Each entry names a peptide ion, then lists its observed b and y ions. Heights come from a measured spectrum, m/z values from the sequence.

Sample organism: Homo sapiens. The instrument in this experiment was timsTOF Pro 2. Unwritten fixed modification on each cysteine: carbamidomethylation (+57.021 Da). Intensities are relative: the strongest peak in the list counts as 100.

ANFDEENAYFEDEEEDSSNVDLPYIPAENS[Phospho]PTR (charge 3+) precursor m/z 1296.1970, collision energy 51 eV
175.119 = 57 y1
186.087 = 43 b2
373.219 = 38 y3
392.155 = 32 y6^2
448.183 = 66 b4
476.200 = 53 y8^2
540.218 = 41 y4
577.225 = 34 b5
654.261 = 43 y5
662.800 = 56 y11^2
706.268 = 47 b6
783.303 = 61 y6
820.311 = 19 b7
854.340 = 54 y7
891.348 = 100 b8
951.393 = 91 y8
1054.411 = 32 b9
1064.477 = 44 y9
1201.480 = 35 b10
1227.541 = 34 y10
1324.593 = 85 y11
1437.677 = 33 y12
1445.549 = 8 b12
1552.704 = 29 y13
1574.592 = 49 b13
1703.634 = 20 b14
1765.816 = 7 y15

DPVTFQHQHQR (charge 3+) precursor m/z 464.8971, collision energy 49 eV
175.119 = 49 y1
303.178 = 30 y2
312.155 = 48 b3
413.198 = 35 b7^2
440.236 = 52 y3
541.268 = 41 y8^2
568.295 = 100 y4
688.330 = 38 b6
705.354 = 75 y5
825.389 = 19 b7
833.413 = 36 y6
980.481 = 21 y7
1081.529 = 28 y8

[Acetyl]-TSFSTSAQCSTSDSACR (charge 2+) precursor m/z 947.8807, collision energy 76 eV
231.098 = 100 b2
493.219 = 32 y4
608.246 = 55 y5
695.278 = 63 y6
796.325 = 31 y7
883.357 = 67 y8
1043.388 = 26 y9
1171.447 = 11 y10
1329.516 = 23 y12
1430.563 = 33 y13
1517.595 = 57 y14

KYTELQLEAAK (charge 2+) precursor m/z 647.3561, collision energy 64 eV
218.150 = 55 y2
289.187 = 66 y3
292.166 = 65 b2
393.213 = 86 b3
418.230 = 64 y4
522.256 = 55 b4
531.314 = 67 y5
635.340 = 85 b5
659.372 = 61 y6
763.398 = 100 b6
772.456 = 62 y7
876.483 = 56 b7
901.499 = 25 y8
1002.547 = 49 y9
1005.525 = 65 b8
1147.599 = 58 b10
1165.610 = 45 y10